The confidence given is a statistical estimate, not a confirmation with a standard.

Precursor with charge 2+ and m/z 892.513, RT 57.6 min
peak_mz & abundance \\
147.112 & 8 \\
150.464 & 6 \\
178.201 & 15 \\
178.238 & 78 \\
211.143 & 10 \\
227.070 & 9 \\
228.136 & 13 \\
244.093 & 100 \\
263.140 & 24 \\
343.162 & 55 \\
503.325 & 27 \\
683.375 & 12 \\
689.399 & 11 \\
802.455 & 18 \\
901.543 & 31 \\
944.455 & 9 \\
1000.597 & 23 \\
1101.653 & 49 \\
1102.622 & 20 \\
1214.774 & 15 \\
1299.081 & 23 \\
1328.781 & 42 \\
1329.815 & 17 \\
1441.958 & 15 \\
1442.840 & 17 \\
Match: DQVLNLTVVLADGTVVK
Probability: 99%
Alternative assignments: none found
Modified residues: none
Chemical formula: C79H138N20O26
Cleavages seen: 9 of 16
Source protein: Uncharacterized protein (I4F81_003334, A0ACC3BRW8)
Peaks accounted for:
147.112  y1
503.325  y5
802.455  y8
901.543  y9
1000.597  y10
1101.653  y11
1328.781  y13
244.093  b2
343.162  b3
683.375  b6
227.070  b2-NH3
228.136  QV internal

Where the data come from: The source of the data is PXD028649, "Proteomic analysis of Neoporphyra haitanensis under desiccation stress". The specimen is from Pyropia haitanensis. The sample: material: thalli; treatment: desiccation to 5% relative water content. The protein sample was treated with trypsin for digestion. The measurements used Orbitrap Fusion Lumos as the mass spectrometer and HCD for fragmentation.